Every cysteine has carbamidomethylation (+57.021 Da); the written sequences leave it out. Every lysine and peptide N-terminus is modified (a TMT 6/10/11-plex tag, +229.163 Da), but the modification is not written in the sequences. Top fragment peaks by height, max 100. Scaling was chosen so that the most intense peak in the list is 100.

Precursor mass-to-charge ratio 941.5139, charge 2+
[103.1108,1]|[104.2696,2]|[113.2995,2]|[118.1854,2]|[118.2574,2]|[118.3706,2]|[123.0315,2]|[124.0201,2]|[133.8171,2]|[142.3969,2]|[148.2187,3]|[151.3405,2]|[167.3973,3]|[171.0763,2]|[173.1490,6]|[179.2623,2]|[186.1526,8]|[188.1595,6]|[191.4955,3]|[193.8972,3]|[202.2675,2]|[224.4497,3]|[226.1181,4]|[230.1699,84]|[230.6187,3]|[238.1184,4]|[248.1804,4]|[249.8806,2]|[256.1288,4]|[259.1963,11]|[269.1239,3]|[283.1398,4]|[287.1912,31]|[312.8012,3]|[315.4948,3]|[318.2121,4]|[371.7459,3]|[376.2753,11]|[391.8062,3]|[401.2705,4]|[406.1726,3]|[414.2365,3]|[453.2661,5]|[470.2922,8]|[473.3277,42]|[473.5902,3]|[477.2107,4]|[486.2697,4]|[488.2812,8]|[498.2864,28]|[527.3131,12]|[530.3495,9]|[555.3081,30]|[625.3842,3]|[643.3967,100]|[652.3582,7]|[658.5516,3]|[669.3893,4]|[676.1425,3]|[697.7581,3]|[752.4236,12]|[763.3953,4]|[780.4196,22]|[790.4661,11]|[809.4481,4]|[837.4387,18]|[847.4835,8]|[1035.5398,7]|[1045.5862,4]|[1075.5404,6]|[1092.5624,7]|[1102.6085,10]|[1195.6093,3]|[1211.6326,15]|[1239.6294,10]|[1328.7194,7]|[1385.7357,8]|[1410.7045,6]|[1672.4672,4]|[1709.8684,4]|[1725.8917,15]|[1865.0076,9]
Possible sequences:
#1 GPNGPQGPTGFP[+15.9949]GPK, probability 0.90
Mods: oxidation on P12
Calculated monoisotopic mass: 1881.0150 Da
Backbone bonds with an ion: 12 of 14
Protein: Collagen alpha-1(V) chain (Col5a1, O88207)
Taxon: Mus musculus
Observed mass: 1881.013 Da
Order not shown by the fragments: P2-N3, P8-T9
Fragment assignments: 643.40 y4, 230.17 intact tag, 473.33 y2, 287.19 b1, 555.31 b4, 498.29 b3, 780.42 b6, 837.44 b7, 1211.63 a11, 752.42 a6, 527.31 a4, 376.28 y1, 790.47 y5, 259.20 a1, 1102.61 y9, 1239.63 b11, 530.35 y3, 470.29 a3, 847.48 y6, 1092.56 b10, 1035.54 b9, 652.36 b5, 1075.54 b10-NH3, 1045.59 y8, 283.14 int. GPQ, 238.12 int. GPT-H2O, 256.13 int. GPT, 226.12 int. PQ, 809.45 a7, 763.40 b6-NH3, 625.38 y4-H2O, 269.12 int. PNG, 171.08 int. P[+15.9949]G

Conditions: Derived from Mus musculus. The peptides come from proteins digested with trypsin. Source instrument: Orbitrap Fusion Lumos.